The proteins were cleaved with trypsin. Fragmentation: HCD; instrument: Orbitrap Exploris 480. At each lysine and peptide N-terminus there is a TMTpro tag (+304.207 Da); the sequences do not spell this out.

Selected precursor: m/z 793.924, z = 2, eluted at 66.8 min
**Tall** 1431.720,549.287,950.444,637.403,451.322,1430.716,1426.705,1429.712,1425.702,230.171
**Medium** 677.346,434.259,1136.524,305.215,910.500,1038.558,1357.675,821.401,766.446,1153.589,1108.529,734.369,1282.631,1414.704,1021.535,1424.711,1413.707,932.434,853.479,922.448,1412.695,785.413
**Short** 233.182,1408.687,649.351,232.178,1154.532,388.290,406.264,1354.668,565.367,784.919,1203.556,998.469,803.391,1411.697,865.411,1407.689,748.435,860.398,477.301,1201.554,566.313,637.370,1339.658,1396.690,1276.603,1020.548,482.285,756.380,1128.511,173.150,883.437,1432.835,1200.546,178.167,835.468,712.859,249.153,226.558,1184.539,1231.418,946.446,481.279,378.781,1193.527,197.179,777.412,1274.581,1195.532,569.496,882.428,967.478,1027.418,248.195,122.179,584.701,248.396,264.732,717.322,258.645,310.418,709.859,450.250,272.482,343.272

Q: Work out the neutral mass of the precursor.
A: The value is 1585.833 Da, the product of (m/z − 1.00728) and 2.

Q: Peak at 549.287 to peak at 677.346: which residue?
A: The peaks are 128.059 apart, matching glutamine (Q) with residue mass 128.059.

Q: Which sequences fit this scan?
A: EDQGSEWK - very strong

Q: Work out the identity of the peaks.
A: 305.22 (intact tag) | 406.26 (a1) | 434.26 (b1) | 451.32 (y1) | 549.29 (b2) | 637.40 (y2) | 649.35 (a3) | 677.35 (b3) | 734.37 (b4) | 748.44 (y3-H2O) | 766.45 (y3) | 784.92 (precursor-H2O²⁺) | 785.41 (precursor-NH3²⁺) | 803.39 (b5-H2O) | 821.40 (b5) | 835.47 (y4-H2O) | 853.48 (y4) | 910.50 (y5) | 922.45 (a6) | 932.43 (b6-H2O) | 950.44 (b6) | 1020.55 (y6-H2O) | 1021.54 (y6-NH3) | 1038.56 (y6) | 1108.53 (a7) | 1136.52 (b7) | 1153.59 (y7)

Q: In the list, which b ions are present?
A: b1, b2, b3, b4, b5, b6 and b7.